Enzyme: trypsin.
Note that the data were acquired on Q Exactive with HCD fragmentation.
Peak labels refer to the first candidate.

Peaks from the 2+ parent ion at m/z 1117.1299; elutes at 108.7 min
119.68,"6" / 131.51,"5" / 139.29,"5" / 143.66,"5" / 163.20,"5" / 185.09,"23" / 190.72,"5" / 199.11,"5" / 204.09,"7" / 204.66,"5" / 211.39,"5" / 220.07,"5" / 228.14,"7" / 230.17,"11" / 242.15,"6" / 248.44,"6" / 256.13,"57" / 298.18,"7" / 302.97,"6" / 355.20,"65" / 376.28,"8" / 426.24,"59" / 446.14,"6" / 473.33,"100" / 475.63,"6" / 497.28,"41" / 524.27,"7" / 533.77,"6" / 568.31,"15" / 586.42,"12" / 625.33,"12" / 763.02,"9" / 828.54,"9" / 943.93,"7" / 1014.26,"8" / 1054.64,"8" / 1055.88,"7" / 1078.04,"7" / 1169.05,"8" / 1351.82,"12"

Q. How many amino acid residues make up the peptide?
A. It contains 21 residues.

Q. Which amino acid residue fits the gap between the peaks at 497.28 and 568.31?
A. Observed difference: 71.03. Matching residue: alanine (A). Residue mass: 71.04.

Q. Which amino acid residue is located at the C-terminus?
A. K, that is, lysine.

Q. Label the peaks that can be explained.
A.
376.28	y1 +K[+229.1629]
473.33	y2 +P
586.42	y3 +L
828.54	y5 +EL
1054.64	y7 +PE
1351.82	y10 +PLS
185.09	b2 +[+42.0106]-AA
256.13	b3 +A
355.20	b4 +V
426.24	b5 +A
497.28	b6 +A
568.31	b7 +A
625.33	b8 +G
228.14	a3
242.15	AAV internal
298.18	PLS internal
524.27	PLSPE internal
230.17	tag ion

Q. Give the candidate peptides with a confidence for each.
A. [+42.0106]-AAAVAAAGAGEPLSPEELLPK[+229.1629] - 99%

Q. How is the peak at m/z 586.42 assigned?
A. Ion: y3. m/z: 586.42. Corresponds to the last 3 residues (LPK), charge 1+.

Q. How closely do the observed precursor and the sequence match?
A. The m/z calculates to 1117.1175, so the error is +11.1 ppm.

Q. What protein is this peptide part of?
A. Mitochondrial import receptor subunit TOM22 homolog (Tomm22, Q9CPQ3, Mus musculus), residues 2 to 22.